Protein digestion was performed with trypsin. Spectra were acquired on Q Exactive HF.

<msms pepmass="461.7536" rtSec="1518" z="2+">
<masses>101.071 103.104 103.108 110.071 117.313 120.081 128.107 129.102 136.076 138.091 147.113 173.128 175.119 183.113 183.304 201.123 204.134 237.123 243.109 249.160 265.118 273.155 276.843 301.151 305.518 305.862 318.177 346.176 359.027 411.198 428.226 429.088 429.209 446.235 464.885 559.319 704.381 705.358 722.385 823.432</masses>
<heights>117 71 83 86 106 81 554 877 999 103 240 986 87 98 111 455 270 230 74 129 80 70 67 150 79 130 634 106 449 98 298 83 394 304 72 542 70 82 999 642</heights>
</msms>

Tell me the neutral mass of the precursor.
921.493 Da, calculated as (m/z − 1.00728) × 2.

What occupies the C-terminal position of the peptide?
K = lysine.

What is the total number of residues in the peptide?
A total of 8 residues.

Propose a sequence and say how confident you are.
VTYLQNGK
Confidence in the match: firm

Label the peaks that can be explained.
147.113 [y1]; 204.134 [y2]; 318.177 [y3]; 446.235 [y4]; 559.319 [y5]; 722.385 [y6]; 823.432 [y7]; 201.123 [b2]; 129.102 [y1-H2O]; 301.151 [y3-NH3]; 428.226 [y4-H2O]; 429.209 [y4-NH3]; 705.358 [y6-NH3]; 183.113 [b2-H2O]; 346.176 [b3-H2O]; 173.128 [a2]; 237.123 [internal-TY-CO]; 243.109 [internal-QN]; 265.118 [internal-TY]; 101.071 [imm Q]; 136.076 [imm Y]

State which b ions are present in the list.
b2.

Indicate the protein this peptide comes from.
Low affinity immunoglobulin gamma Fc region receptor III-B (FCGR3B, O75015), residues 139 to 146; it is shared, with other genes numbering 1.

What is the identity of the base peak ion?
You are looking at imm Y at m/z 136.076, which corresponds to the immonium ion of tyrosine.